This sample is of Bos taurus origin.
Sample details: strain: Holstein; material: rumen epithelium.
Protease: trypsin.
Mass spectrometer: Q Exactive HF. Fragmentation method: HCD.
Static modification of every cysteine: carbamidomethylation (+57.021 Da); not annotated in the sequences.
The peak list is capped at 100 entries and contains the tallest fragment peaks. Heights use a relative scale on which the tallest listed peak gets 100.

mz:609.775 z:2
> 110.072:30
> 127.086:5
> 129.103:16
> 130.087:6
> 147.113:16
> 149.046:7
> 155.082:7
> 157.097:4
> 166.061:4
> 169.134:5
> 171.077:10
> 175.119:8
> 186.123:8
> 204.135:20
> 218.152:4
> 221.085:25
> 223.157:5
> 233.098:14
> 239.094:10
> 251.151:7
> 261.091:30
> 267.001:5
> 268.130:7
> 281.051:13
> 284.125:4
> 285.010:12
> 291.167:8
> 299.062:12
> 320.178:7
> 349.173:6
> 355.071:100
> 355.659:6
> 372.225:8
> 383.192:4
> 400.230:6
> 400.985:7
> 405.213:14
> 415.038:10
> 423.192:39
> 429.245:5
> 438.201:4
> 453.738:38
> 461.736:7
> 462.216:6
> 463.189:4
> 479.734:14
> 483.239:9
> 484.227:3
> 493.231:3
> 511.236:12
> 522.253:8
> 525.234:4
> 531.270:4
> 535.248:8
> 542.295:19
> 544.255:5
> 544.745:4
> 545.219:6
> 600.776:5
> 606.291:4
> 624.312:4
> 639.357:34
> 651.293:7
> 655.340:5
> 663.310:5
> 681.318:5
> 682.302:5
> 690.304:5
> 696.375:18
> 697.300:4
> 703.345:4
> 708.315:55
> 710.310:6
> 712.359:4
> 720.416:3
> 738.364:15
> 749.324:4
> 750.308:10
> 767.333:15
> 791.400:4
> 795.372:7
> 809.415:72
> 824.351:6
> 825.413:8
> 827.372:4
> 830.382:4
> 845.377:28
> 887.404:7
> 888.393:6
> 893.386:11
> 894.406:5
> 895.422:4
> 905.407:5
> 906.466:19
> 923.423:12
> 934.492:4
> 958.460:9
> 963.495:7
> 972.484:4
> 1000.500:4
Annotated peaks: y8+ = 708.315 | y9++ = 423.192 | b2+ = 261.091 | immonium H = 110.072 | y9+ = 845.377 | y2+ = 204.135 | y1-H2O+ = 129.103 | y1+ = 147.113 | a2+ = 233.098 | y10++ = 479.734 | b4+ = 511.236 | a4+ = 483.239 | y10+ = 958.460 | y6+ = 522.253 | y11-H2O++ = 535.248 | y3+ = 291.167 | y2-H2O+ = 186.123 | y7+ = 651.293 | y1-NH3+ = 130.087 | p-H2O++ = 600.776 | y8-H2O+ = 690.304 | y11++ = 544.255 | y9-H2O+ = 827.372 | b6+ = 697.300
Call: MELHGEGSSSGK
Assignment confidence: 0.99
Modified residues: none
Chemical formula: C48H79N15O20S
Monoisotopic mass: 1217.5347 Da
Share of listed intensity explained: 32%
Bond coverage: 9 of 11
Protein: Small ribosomal subunit protein eS1 (RPS3A, Q56JV9)
Location: 229-240
Organism: Bos taurus
Termini: one end was not made by the enzyme